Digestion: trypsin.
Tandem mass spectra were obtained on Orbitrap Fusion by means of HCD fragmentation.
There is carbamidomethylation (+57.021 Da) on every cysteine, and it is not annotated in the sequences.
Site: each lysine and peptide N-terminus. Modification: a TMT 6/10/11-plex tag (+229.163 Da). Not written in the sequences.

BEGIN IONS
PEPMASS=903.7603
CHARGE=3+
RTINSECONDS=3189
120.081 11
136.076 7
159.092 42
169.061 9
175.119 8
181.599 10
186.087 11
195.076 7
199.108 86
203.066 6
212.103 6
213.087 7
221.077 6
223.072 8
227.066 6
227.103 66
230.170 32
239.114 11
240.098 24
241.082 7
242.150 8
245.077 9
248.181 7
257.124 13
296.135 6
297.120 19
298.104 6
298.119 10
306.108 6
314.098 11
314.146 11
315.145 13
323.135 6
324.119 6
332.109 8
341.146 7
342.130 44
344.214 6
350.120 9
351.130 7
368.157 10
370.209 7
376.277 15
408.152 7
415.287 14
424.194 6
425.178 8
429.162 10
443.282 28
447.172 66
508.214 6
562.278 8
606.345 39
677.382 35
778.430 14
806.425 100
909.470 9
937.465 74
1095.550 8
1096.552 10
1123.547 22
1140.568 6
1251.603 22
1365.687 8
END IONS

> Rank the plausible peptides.
GGVYAEMWQLQQQGQETVPEDS (confidence 0.99)

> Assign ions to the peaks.
* 806.425 = b6
* 199.108 = PE-CO internal
* 937.465 = b7
* 447.172 = y4
* 227.103 = PE internal
* 342.130 = PED internal
* 159.092 = immonium W
* 606.345 = b4
* 677.382 = b5
* 230.170 = intact tag
* 443.282 = b3
* 1123.547 = b8
* 1251.603 = b9
* 415.287 = a3
* 778.430 = a6
* 315.145 = WQ internal
* 257.124 = QQ internal
* 186.087 = QG internal
* 314.146 = QQG internal
* 1096.552 = a8 13C
* 429.162 = y4-H2O
* 909.470 = a7
* 350.120 = y3
* 245.077 = ED internal
* 332.109 = y3-H2O
* 242.150 = QL internal
* 1095.550 = a8
* 136.076 = immonium Y
* 370.209 = QLQ internal
* 203.066 = y2-H2O
* 344.214 = b2
* 324.119 = PED-H2O internal
* 227.066 = ED-H2O internal
* 221.077 = y2

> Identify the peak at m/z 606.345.
The peak at m/z 606.345 comes from b4, that is, the first 4 residues (GGVY), charge 1+.

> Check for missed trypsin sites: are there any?
No missed cleavages.

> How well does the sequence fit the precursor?
m/z (calc) = 903.7603; error = 0.0 ppm.

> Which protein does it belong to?
ATP-binding cassette sub-family B member 6 (Abcb6, O70595), residues 815 to 836.